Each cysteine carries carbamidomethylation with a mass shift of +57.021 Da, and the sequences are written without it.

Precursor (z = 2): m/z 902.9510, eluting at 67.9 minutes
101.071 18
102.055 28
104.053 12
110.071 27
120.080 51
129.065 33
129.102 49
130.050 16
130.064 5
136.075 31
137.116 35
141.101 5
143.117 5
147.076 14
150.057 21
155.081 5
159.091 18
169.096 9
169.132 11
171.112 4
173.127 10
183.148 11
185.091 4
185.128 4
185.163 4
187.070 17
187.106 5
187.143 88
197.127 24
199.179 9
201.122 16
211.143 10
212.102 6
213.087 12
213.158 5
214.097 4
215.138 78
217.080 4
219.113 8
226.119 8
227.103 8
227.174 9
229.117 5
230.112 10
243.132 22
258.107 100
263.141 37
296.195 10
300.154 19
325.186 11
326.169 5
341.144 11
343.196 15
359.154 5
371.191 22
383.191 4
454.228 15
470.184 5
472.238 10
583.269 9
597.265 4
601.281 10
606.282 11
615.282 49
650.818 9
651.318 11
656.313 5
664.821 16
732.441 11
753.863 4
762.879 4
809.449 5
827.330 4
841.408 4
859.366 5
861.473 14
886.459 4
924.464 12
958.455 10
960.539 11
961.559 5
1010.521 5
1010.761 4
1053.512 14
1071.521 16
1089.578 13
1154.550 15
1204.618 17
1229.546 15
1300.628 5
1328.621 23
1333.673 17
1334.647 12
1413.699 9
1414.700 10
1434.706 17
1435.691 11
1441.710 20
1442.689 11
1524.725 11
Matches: {"AGELTEDEVERVITIM": "near certain"}
Modified residues: none
Calculated mass: 1803.8924 Da
Precursor mass error: -2.8 ppm
Backbone bonds with an ion: 14 of 15
Organism: Homo sapiens
Neutral mass: 1803.887 Da
Peak labels: y1 (150.057), y2 (263.141), y6 (732.441), y7 (861.473), y8 (960.539), y9 (1089.578), y10 (1204.618), y11 (1333.673), y12 (1434.706), b2 (129.065), b3 (258.107), b4 (371.191), b5 (472.238), b6 (601.281), b11 (1229.546), b11^2 (615.282), b12 (1328.621), b12^2 (664.821), b13 (1441.710), b5-18 (454.228), b6-18 (583.269), b8-18 (827.330), b11-18^2 (606.282), b12-17^2 (656.313), b14-18 (1524.725), b14-18^2 (762.879), a2 (101.071), a3 (230.112), a4 (343.196), a12 (1300.628), internal-GEL (300.154), imm(E) (102.055), imm(M) (104.053)

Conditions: The biological source of the sample is Homo sapiens. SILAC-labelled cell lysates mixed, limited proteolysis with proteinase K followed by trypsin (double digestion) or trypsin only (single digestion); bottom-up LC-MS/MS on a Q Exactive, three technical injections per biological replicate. Sample details: material: cell lysate; method: SILAC, Q Exactive; silac pair: MCF-10A vs MCF-7. Tandem mass spectra were obtained by HCD.